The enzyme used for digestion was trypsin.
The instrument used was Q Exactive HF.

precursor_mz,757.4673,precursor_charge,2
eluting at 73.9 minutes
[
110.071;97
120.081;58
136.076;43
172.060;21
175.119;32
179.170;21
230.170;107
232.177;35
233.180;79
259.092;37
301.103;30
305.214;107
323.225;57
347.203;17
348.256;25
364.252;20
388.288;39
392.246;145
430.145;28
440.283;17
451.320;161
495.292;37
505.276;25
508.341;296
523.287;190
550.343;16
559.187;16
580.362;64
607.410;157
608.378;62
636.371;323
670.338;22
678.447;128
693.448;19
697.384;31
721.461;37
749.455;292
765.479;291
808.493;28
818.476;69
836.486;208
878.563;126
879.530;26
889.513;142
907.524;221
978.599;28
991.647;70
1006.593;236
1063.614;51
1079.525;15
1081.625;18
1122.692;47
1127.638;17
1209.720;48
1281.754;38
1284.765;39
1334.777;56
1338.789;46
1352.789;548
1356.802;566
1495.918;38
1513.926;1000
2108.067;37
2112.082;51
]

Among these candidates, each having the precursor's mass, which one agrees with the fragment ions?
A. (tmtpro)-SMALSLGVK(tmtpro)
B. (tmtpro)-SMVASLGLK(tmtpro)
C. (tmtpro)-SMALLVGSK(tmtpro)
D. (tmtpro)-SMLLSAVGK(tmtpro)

It is D, (tmtpro)-SMLLSAVGK(tmtpro). Tally of matched b and y ions: 8 for A, 6 for B, 6 for C and 16 for D.

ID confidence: confident, 99%
Labelled peaks: 1513.926 precursor, 636.371 b3, 508.341 y2, 749.455 b4, 765.479 y5, 1006.593 b7, 907.524 b6, 836.486 b5, 523.287 b2, 451.320 y1, 607.410 y3, 392.246 b1, 889.513 b6-H2O, 678.447 y4, 878.563 y6, 305.214 intact tag, 991.647 y7, 818.476 b5-H2O, 608.378 a3, 1063.614 b8, 1122.692 y8, 495.292 a2, 721.461 a4, 978.599 a7, 808.493 a5, 879.530 a6, 505.276 b2-H2O, 364.252 a1